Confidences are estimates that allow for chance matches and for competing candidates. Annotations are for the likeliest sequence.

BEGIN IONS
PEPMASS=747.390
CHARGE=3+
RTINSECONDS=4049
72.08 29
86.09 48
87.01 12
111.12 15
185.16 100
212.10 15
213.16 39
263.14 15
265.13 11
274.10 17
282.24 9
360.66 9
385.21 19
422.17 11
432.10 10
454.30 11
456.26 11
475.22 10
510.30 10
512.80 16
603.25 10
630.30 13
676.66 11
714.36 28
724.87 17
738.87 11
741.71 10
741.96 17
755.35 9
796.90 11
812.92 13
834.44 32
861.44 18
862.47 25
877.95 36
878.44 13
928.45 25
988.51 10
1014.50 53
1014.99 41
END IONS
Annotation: y4 = 475.22; y8 = 861.44; y16²⁺ = 834.44; y17²⁺ +S = 877.95; y18²⁺ +T = 928.45; y20²⁺ +GD = 1014.50; y21³⁺ +I = 714.36; b2 +VI = 213.16; b4 +GD = 385.21; b7 +TSG = 630.30; y15-H2O²⁺ = 796.90; b15-H2O²⁺ = 724.87; a2 = 185.16; parent-NH3³⁺ = 741.71; internal GDT = 274.10; Imm-V = 72.08; Imm-L/I = 86.09
Potential peptides: {"VIGDTSGPIMGTHLSSVLDNAR": "90%"}
Mods: none
Calculated monoisotopic mass: 2239.1267 Da
Bond coverage: 8 of 21
Source protein: Chaperone protein (L484_013650, W9QX74)
Precursor neutral mass: 2239.148 Da

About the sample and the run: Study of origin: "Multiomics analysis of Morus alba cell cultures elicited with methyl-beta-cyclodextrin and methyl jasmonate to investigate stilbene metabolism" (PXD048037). Source organism: Morus alba. Sample conditions: material: suspension culture cells; extract: total protein, phenol extraction, tryptic digest; time: 72 h. Protease: trypsin. Instrument: 6550 iFunnel Q-TOF LC/MS; fragmentation: CID.